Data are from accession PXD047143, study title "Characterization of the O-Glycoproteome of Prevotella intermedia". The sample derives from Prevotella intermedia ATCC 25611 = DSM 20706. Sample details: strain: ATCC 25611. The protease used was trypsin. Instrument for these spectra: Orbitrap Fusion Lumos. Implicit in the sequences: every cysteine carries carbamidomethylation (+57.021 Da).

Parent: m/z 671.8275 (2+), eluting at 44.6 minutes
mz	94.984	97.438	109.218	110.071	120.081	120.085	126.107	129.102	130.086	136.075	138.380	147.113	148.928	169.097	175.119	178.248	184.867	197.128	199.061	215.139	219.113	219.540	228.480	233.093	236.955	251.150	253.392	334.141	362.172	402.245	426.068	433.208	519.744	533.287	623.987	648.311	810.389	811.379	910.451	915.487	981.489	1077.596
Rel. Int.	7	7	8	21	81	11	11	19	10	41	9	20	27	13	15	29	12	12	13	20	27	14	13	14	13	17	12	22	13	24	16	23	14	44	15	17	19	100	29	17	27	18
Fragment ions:
* 175.119 = y1
* 402.245 = y4
* 533.287 = y5
* 648.311 = y6
* 811.379 = y7
* 910.451 = y8
* 981.489 = y9
* 362.172 = b3
* 433.208 = b4
* 219.113 = internal-FA
* 334.141 = internal-DFA
* 120.081 = Imm-F
* 136.075 = Imm-Y
Sequence: VDFAVYN[+0.9840]MGGIR [high, 99%]
Modified residues: deamidation on N7
Chemical formula: C60H91N15O18S
Calculated mass: 1341.6387 Da
Error: +1.3 ppm
Explained intensity: 52%
Bonds covered: 7 of 11
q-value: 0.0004
Precursor neutral mass: 1341.640 Da
Residues whose order the peaks leave open: V1-F3, G9-I11